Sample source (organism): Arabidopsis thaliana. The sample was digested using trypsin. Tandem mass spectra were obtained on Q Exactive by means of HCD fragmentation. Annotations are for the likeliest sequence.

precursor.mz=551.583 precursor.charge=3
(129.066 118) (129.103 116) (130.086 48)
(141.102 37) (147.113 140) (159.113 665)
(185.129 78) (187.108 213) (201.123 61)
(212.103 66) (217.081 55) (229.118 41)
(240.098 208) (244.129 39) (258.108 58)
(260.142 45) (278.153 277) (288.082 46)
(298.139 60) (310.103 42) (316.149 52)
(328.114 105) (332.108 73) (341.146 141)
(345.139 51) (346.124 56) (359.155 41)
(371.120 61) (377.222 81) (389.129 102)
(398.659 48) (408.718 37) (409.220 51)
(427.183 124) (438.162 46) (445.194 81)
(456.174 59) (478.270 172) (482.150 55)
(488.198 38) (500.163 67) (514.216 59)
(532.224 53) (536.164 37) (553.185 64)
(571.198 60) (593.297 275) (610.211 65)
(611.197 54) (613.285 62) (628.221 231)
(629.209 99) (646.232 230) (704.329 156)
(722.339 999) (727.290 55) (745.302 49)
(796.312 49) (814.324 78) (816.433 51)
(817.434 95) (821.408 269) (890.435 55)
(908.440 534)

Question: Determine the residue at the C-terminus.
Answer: It is lysine (K).

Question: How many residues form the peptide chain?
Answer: 15 residues.

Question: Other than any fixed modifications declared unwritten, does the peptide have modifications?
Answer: The answer is no.

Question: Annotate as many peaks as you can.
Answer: 147.113: y1, 278.153: y2, 377.222: y3, 478.270: y4, 593.297: y5, 722.339: y6, 821.408: y7, 908.440: y8, 258.108: b2, 359.155: b3, 646.232: b6, 745.302: b7, 129.103: y1-18, 130.086: y1-17, 260.142: y2-18, 704.329: y6-18, 890.435: y8-18, 240.098: b2-18, 341.146: b3-18, 456.174: b4-18, 571.198: b5-18, 628.221: b6-18, 629.209: b6-17, 727.290: b7-18, 814.324: b8-18, 159.113: internal VS-28, 187.108: internal VS, 201.123: internal TV, 217.081: internal TD, 229.118: internal VE, 244.129: internal GVS, 288.082: internal DDG, 298.139: internal SVE-18, 316.149: internal SVE, 328.114: internal EDT-18, 332.108: internal TDD, 345.139: internal QTD, 346.124: internal EDT, 389.129: internal TDDG, 445.194: internal VEDT

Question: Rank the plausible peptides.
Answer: {"EQTDDGVSVEDTVMK": "99%"}

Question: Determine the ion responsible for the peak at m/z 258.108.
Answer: The m/z 258.108 peak is b2, meaning the first 2 residues (EQ), charge 1+.

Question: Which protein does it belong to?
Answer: DEK domain-containing chromatin-associated protein 3 (DEK3, Q9SUA1), residues 113 to 127 (shared; other genes: 4).

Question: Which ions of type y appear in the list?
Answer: y1, y2, y3, y4, y5, y6, y7 and y8.

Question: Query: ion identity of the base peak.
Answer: The peak at m/z 722.339 belongs to y6, i.e. the last 6 residues (EDTVMK), charge 1+.